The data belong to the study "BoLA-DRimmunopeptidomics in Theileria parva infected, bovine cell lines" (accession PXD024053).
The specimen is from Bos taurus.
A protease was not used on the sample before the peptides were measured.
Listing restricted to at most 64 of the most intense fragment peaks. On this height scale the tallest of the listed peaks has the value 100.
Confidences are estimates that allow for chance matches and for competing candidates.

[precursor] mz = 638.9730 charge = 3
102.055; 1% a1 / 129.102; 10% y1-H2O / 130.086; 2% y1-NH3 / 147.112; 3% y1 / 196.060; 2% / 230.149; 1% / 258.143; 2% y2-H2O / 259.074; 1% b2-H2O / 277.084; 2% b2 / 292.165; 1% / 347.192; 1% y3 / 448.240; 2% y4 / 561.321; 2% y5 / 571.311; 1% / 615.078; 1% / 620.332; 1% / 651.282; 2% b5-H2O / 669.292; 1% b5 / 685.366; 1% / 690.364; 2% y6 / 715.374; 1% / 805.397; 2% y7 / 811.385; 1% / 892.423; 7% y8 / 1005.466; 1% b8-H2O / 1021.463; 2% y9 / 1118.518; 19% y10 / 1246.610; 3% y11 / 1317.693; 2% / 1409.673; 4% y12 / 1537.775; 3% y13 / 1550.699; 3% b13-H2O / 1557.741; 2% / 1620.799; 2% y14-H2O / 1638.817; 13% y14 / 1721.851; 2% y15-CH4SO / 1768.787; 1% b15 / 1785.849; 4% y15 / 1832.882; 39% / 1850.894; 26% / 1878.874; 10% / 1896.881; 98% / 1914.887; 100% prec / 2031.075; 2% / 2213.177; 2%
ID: EM[Oxidation]TKYKPESDELTAEK (confidence 0.99)
Precursor error: +2.3 ppm
Share of listed intensity explained: 50%
Bond coverage: 14 of 15
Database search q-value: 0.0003
Observed mass: 1913.897 Da
Residues whose order the peaks leave open: A14-E15